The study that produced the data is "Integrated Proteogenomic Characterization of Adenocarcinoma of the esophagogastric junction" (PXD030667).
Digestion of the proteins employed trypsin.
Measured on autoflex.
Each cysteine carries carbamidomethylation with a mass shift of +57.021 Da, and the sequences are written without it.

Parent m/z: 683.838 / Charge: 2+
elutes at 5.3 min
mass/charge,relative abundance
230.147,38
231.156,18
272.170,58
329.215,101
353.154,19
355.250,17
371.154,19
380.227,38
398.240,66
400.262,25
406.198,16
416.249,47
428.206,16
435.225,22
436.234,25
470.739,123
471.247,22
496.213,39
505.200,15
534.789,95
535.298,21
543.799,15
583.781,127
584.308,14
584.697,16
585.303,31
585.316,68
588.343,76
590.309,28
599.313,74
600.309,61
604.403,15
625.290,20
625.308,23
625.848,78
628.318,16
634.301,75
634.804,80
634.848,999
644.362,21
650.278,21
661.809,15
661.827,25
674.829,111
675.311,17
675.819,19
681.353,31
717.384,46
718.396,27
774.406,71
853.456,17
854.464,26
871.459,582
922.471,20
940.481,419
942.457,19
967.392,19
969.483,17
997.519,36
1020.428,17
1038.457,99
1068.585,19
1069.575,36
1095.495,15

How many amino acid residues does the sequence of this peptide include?
Its length is 12 residues.

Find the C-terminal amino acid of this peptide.
Arginine (R)

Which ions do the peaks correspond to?
272.170 is y2+ | 400.262 is y3+ | 588.343 is y5+ | 717.384 is y6+ | 774.406 is y7+ | 871.459 is y8+ | 436.234 is y8++ | 1038.457 is y9+ | 583.781 is y10++ | 634.301 is y11++ | 329.215 is b3+ | 496.213 is b4+ | 650.278 is b6+ | 1095.495 is b10+ | 853.456 is y8-H2O+ | 940.481 is y9-H3PO4+ | 470.739 is y9-H3PO4++ | 1068.585 is y10-H3PO4+ | 534.789 is y10-H3PO4++ | 585.316 is y11-H3PO4++ | 625.290 is y11-H2O++ | 398.240 is b4-H3PO4+ | 681.353 is b7-H3PO4+ | 997.519 is b10-H3PO4+ | 634.848 is p-H3PO4++ | 674.829 is p-H2O++ | 230.147 is int. TK | 634.804 is y11++ 13C

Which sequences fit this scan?
* VTKS(+79.97)PGETSKPR (prob. 0.99)

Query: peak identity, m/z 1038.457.
Ion y9+ is the peak at m/z 1038.457: the last 9 residues (SPGETSKPR), charge 1+.

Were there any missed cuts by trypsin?
Missed cleavages: 1; C-terminal to K3.

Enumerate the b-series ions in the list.
b3, b4, b6 and b10.

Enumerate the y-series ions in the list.
y2, y3, y5, y6, y7, y8, y9, y10 and y11.